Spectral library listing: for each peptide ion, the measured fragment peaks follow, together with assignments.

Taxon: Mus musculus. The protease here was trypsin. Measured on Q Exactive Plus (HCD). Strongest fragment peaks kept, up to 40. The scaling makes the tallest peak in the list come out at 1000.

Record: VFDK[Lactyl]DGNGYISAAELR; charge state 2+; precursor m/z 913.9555
(120.081,440) [imm(F)]  (136.076,96) [imm(Y)]  (147.113,70)  (152.107,77)  (156.102,1000)
(170.118,301)  (173.129,77)  (173.480,128)  (175.119,289) [y1]  (187.144,128)
(219.150,362) [a2]  (247.144,125) [b2]  (271.180,64) [y2-NH3]  (288.204,353) [y2]  (316.151,253) [internal DK[Lactyl]]
(362.173,73) [b3]  (417.249,97) [y3]  (431.177,145) [internal DK[Lactyl]D]  (463.222,88) [internal FDK[Lactyl]]  (488.286,164) [y4]
(559.321,148) [y5]  (578.254,71)  (646.355,556) [y6]  (693.356,79)  (759.438,351) [y7]
(861.457,75)  (862.464,80)  (863.462,129)  (922.506,204) [y8]  (979.526,438) [y9]
(1076.566,60)  (1093.575,205) [y10]  (1133.581,78) [y11-NH3]  (1150.587,660) [y11]  (1152.613,65)
(1248.587,136) [y12-NH3]  (1249.609,70)  (1265.613,565) [y12]  (1465.748,106) [y13]  (1580.762,102) [y14]
ID confidence: fairly high